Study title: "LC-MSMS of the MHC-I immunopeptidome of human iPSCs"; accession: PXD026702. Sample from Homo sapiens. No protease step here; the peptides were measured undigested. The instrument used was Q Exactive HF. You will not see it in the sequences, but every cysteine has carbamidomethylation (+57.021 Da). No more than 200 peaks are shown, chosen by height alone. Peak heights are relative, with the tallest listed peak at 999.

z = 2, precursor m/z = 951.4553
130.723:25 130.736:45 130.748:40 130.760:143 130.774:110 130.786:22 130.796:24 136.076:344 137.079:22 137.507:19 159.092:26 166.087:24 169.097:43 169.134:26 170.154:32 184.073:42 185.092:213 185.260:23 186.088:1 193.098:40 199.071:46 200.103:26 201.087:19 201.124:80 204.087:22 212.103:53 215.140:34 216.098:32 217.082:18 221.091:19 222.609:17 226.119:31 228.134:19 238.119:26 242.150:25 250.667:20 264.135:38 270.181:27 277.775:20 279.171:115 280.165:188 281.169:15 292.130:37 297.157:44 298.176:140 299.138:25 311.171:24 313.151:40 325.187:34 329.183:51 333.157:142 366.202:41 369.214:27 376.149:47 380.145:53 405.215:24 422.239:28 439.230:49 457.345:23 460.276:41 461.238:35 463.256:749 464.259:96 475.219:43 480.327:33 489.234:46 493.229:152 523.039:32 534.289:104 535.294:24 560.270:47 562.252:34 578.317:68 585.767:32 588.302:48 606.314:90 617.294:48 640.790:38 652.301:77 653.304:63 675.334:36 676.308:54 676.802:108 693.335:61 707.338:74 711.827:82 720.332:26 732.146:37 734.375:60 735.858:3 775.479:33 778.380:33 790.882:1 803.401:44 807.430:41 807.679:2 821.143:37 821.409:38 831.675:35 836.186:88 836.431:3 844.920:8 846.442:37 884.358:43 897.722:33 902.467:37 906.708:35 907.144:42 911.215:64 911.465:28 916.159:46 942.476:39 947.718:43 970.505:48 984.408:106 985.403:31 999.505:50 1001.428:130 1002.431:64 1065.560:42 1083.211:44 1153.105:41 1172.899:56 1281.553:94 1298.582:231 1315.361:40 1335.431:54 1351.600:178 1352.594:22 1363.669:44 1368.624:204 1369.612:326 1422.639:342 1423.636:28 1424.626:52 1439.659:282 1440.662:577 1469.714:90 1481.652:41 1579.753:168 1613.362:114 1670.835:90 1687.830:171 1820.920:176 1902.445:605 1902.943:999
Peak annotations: 136.076 = imm(Y); 137.079 = imm(Y) isotope; 166.087 = y1+; 264.135 = a2+; 279.171 = y2+; 280.165 = PSL-H2O internal; 281.169 = PSL-H2O internal isotope; 292.130 = b2+; 297.157 = PAQ internal; 298.176 = PSL internal; 366.202 = y3+; 369.214 = APSL internal; 405.215 = b3+; 439.230 = PAQAA internal; 463.256 = y4+; 464.259 = y4+ isotope; 534.289 = y5+; 535.294 = y5+ isotope; 640.790 = b11-NH3++; 676.308 = b12-NH3++; 676.802 = y13-NH3++; 711.827 = b13-NH3++; 720.332 = b13++; 984.408 = b8-NH3+; 1001.428 = b8+; 1002.431 = b8+ isotope; 1351.600 = b12-NH3+; 1352.594 = b12-NH3+ isotope; 1368.624 = b12+; 1422.639 = b13-NH3+; 1423.636 = b13-NH3+ isotope; 1439.659 = b13+
First choice: QYIQDHDTPAQAAPSLF, probability 0.90
Error: +0.3 ppm
Backbone bonds with an ion: 8 of 16
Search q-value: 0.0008
Protein: HCLS1-binding protein 3 (HS1BP3, Q53T59)
Residues: 376-392
Species: Homo sapiens
Order not fixed by the main ion series: Q1-Y2, Q4-T8, P9-A12